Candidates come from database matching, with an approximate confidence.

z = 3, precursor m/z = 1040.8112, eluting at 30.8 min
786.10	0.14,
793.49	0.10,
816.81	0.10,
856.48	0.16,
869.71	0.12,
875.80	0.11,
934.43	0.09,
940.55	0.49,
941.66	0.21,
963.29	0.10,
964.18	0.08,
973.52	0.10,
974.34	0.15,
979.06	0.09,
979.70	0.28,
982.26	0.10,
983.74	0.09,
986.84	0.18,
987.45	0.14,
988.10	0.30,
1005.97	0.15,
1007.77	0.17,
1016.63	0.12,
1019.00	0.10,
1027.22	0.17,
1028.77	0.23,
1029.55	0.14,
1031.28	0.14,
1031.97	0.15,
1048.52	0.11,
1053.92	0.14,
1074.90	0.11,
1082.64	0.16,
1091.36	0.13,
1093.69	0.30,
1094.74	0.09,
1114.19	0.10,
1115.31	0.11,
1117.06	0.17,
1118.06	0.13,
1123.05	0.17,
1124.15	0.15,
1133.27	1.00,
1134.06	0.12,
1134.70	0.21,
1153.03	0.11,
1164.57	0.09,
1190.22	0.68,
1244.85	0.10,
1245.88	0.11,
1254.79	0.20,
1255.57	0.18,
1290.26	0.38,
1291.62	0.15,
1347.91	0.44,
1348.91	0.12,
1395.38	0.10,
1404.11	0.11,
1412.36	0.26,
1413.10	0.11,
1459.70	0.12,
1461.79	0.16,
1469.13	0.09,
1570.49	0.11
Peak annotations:
940.55	y8
983.74	y17++
1027.22	y18++
1133.27	y20++
1190.22	y21++
1254.79	y22++
1290.26	y23++
1347.91	y24++
1412.36	y25++
856.48	b8
941.66	y8 M+1
Ranked matches: {"ALIEDAENPDSENDFGHNVIPMLHEEGK": "fairly confident"}
Modifications: none
Elemental formula: C133H202N36O49S
Calculated mass: 3119.4142 Da
Error: -0.8 ppm
Intensity explained: 36%
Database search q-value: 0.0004
Species: Eubacterium limosum

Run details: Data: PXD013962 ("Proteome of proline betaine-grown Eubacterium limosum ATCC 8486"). The sample comes from Eubacterium limosum. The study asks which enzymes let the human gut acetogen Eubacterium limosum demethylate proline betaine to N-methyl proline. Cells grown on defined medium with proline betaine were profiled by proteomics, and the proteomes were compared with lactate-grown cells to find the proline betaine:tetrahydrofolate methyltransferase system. Anaerobic cultures harvested at OD600 0.45; cryogrinding, RIPA and urea/thiourea lysis, TCA precipitation, trypsin digestion; 2D LC (high-pH C18, 8 fractions, then low-pH C18) on Orbitrap Fusion with CID/ETD ion-trap MS2. Sample details: strain: ATCC 8486; material: cells; medium: defined medium with 50 mM proline betaine; treatment: growth substrate proline betaine. The digest was prepared with trypsin. Run on Orbitrap Fusion. Fragment masses are of low resolution, good to about 0.5 m/z.